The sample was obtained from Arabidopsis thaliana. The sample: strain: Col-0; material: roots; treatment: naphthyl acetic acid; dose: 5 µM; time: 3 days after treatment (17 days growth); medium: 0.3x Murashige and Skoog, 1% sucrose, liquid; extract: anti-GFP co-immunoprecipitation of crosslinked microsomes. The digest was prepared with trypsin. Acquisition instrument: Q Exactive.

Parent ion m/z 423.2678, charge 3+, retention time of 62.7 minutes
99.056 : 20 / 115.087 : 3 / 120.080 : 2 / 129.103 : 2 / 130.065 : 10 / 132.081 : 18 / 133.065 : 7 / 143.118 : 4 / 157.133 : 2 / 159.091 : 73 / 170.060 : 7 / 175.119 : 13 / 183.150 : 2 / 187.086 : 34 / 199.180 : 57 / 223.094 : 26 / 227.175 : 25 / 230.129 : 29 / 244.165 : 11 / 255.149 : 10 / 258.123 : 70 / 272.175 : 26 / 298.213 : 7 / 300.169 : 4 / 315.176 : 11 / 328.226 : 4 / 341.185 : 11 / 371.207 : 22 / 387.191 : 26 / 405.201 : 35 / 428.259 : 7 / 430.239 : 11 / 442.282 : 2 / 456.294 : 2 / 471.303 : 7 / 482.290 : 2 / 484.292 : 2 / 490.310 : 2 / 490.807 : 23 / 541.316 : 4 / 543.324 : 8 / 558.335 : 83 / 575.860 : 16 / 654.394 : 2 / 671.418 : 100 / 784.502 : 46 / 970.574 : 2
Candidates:
1. ILAWIISARPK (confident, 99%)
Formula: C61H102N16O13
Calculated mass: 1266.7812 Da
Explained intensity: 66%
Bonds covered: 7 of 10
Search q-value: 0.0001
Observed mass: 1266.782 Da
Marked peaks:
671.42 y6
558.34 y5
159.09 immonium W
258.12 internal AW
199.18 a2
784.50 y7
230.13 internal AW-CO
272.18 internal WI-CO
227.18 b2
371.21 internal LAW
244.17 y2
315.18 internal SAR
298.21 b3
428.26 internal ISAR
471.30 y4
300.17 internal WI
970.57 y8
456.29 a4
654.39 y6-NH3
484.29 b4
129.10 y1-H2O